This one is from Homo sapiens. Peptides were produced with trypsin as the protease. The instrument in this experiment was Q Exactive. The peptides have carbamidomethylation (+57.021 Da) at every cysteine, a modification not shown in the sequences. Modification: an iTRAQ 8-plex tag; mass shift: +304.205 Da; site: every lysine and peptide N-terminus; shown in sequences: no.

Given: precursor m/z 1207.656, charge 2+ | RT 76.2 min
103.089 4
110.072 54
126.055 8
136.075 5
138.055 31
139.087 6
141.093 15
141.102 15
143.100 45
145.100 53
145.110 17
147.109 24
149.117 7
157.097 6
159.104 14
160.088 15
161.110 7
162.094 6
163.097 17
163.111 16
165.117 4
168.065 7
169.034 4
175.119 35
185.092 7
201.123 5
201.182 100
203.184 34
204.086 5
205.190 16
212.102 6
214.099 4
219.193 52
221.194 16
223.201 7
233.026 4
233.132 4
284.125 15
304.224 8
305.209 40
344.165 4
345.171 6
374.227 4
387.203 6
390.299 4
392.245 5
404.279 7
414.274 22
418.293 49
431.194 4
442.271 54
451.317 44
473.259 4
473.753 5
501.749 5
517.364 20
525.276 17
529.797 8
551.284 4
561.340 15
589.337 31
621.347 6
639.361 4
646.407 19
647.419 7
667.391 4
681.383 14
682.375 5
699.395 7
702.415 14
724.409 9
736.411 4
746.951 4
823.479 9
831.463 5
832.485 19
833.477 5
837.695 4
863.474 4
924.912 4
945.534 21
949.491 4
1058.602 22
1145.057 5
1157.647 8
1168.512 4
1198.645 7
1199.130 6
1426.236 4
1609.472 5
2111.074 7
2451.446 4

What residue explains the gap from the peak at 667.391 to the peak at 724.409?
The step is 57.018; glycine (G) has residue mass 57.021 and matches it.

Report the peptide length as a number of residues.
Its length is 16 residues.

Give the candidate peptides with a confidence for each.
HFLENLVTAFDVGSEK, 0.99

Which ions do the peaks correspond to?
110.07 [imm. H] | 305.21 [tag ion] | 414.27 [a1] | 442.27 [b1] | 451.32 [y1] | 561.34 [a2] | 589.34 [b2] | 621.35 [b8-17^2] | 667.39 [y3] | 702.42 [b3] | 724.41 [y4] | 823.48 [y5] | 831.46 [b4] | 1058.60 [b6] | 1157.65 [b7] | 1198.65 [precursor-18^2] | 1199.13 [precursor-17^2]